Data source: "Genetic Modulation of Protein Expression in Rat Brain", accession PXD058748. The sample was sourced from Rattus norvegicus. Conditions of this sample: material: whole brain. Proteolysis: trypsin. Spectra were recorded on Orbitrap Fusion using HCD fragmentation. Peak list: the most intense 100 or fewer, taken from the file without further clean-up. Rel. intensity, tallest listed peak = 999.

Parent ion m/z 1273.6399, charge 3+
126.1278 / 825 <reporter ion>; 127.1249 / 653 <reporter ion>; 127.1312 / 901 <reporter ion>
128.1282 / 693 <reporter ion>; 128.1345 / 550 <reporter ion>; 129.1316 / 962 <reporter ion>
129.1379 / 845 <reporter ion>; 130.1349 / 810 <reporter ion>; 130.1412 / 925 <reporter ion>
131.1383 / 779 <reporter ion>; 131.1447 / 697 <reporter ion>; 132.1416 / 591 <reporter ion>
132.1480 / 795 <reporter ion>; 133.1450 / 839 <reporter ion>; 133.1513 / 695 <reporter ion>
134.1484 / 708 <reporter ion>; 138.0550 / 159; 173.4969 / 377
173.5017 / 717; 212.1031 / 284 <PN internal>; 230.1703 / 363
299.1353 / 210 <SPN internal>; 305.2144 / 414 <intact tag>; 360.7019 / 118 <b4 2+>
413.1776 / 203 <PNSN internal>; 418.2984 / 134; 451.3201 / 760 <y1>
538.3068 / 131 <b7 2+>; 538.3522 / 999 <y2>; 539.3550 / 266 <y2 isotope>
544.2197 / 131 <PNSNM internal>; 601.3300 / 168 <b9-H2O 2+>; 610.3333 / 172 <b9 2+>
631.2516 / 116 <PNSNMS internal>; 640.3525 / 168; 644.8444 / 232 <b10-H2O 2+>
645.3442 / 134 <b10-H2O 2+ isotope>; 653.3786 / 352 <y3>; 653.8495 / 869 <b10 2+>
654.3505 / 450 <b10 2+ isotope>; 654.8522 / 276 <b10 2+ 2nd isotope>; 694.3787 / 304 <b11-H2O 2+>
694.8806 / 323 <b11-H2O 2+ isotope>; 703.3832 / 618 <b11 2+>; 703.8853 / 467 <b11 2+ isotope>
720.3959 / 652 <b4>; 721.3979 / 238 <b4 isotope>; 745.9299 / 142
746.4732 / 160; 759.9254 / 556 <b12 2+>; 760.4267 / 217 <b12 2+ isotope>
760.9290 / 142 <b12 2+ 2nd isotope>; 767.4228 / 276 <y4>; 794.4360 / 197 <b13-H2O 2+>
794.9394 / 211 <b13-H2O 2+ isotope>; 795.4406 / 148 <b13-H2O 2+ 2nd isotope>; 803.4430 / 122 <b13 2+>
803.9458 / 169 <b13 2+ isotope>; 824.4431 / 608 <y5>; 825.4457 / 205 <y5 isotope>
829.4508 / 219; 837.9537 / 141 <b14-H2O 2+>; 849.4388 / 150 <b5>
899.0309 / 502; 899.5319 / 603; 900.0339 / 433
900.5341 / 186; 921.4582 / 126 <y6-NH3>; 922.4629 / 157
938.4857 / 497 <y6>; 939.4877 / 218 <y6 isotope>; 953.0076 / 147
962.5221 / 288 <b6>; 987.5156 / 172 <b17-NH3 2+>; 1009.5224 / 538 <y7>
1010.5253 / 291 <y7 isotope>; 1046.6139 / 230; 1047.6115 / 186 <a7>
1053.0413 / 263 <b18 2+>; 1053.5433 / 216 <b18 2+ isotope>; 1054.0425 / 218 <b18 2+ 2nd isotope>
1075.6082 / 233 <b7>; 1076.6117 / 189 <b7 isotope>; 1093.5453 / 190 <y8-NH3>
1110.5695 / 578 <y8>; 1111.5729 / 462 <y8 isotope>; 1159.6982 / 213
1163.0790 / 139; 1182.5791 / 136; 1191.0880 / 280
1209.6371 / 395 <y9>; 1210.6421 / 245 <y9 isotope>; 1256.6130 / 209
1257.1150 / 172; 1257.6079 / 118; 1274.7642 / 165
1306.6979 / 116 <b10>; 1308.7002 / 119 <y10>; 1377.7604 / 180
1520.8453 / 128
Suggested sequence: (tmtpro)-RGSDELLSGSVLSSPNSNMSGMVVTANGNDSK(tmtpro)
Probability: 0.99
Also possible: none
Mods: a TMTpro tag on the N-terminus and a TMTpro tag on K32
Calculated mass: 3817.9072 Da
Cleavages seen: 20 of 31
Source protein: Polypyrimidine tract-binding protein 2 (Ptbp2, Q66H20)
Residues: 14-45
Precursor neutral mass: 3817.898 Da
Stretches of unproven order: R1-D4, S8-G9, S14-N18, M19-M22